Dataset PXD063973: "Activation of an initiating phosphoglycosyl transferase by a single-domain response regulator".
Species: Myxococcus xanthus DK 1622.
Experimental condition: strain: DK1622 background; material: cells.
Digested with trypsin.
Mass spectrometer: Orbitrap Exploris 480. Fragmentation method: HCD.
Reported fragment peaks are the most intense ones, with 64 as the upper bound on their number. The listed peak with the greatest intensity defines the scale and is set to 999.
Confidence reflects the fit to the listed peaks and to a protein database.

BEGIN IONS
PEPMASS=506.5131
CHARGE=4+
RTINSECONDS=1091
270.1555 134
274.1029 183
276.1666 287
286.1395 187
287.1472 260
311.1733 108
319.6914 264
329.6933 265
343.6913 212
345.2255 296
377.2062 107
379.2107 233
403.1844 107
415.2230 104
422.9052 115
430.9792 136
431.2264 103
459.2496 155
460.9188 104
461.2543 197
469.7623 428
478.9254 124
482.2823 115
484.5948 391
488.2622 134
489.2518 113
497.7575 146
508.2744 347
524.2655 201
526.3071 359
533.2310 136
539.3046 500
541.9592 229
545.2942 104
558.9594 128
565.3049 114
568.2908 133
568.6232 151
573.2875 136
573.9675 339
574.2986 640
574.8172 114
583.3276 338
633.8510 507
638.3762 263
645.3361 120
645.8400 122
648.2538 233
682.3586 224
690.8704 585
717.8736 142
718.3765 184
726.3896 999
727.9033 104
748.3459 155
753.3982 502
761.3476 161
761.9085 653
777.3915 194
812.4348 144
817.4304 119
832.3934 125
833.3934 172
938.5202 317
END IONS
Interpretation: GDLNTAANTNLGKDVGHLGR
Match probability: 99%
PTMs: none
Molecular formula: C83H139N29O30
Monoisotopic mass: 2022.0243 Da
Mass error: -0.5 ppm
Backbone bonds with an ion: 14 of 19
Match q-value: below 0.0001
Source protein: Transporter, MotA/TolQ/ExbB proton channel family (MXAN_1448, Q1DCB8)
Identified fragments:
| m/z | ion |
|---|---|
| 270.1555 | y5++ |
| 286.1395 | b3 |
| 311.1733 | y6-NH3++ |
| 319.6914 | y6++ |
| 345.2255 | y3 |
| 377.2062 | y7++ |
| 422.9052 | y12+++ |
| 460.9188 | y13+++ |
| 461.2543 | y9-NH3++ |
| 469.7623 | y9++ |
| 482.2823 | y4 |
| 484.5948 | y14+++ |
| 508.2744 | y15+++ |
| 526.3071 | y10++ |
| 539.3046 | y5 |
| 541.9592 | y16+++ |
| 574.8172 | y11-NH3++ |
| 583.3276 | y11++ |
| 633.8510 | y12++ |
| 638.3762 | y6 |
| 682.3586 | y13-NH3++ |
| 690.8704 | y13++ |
| 717.8736 | y14-NH3++ |
| 718.3765 | y14-NH3++ M+1 |
| 726.3896 | y14++ |
| 753.3982 | y7 |
| 761.9085 | y15++ |
| 812.4348 | y16++ |
| 938.5202 | y9 |
Likely also present: HGAHLGIALDGDADR (3+), giving b4 403.1844, y5 533.2310, b6 573.2875, y7 761.3476